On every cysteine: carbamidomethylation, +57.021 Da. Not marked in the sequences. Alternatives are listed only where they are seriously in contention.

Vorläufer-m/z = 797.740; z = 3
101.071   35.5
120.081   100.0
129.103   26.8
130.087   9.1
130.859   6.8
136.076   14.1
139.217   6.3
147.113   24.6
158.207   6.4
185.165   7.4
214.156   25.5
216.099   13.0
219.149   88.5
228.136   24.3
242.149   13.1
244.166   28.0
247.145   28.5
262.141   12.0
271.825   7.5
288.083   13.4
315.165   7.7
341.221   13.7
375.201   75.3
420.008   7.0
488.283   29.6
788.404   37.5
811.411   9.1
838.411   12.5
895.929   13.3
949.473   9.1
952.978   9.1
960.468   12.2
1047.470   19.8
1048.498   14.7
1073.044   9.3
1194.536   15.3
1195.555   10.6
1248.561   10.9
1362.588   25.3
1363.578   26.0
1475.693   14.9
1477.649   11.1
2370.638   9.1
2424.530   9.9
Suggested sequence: FVQLIN[Deamidated]TVLNGDQHFMSALDK (85%); FVQLINTVLN[Deamidated]GDQHFMSALDK (15%)
The site of the modification is ambiguous.
Intensity explained: 67%
Backbone bonds with an ion: 11 of 20
Protein: Cullin-2 (CUL2, Q13617)
Position in protein: 350-370
Precursor neutral mass: 2390.198 Da
Annotation for the leading candidate:
mz,ion
147.113,y1 +K
262.141,y2 +D
811.411,y7
1248.561,y11
1362.588,y12 +N
1475.693,y13 +L
838.411,y15++ +TV
895.929,y16++ +N[Deamidated]
1073.044,y19++ +QLI
247.145,b2 +FV
375.201,b3 +Q
488.283,b4 +L
129.103,y1-H2O
130.087,y1-NH3
219.149,a2
214.156,internal QL-CO
228.136,internal VQ
242.149,internal QL
341.221,internal VQL
101.071,imm. Q
120.081,imm. F

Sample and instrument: The sample material stems from Homo sapiens. Sample conditions: strain: MCF7; material: cell line. Proteins were cut into peptides with trypsin. For these spectra the fragmentation method was HCD.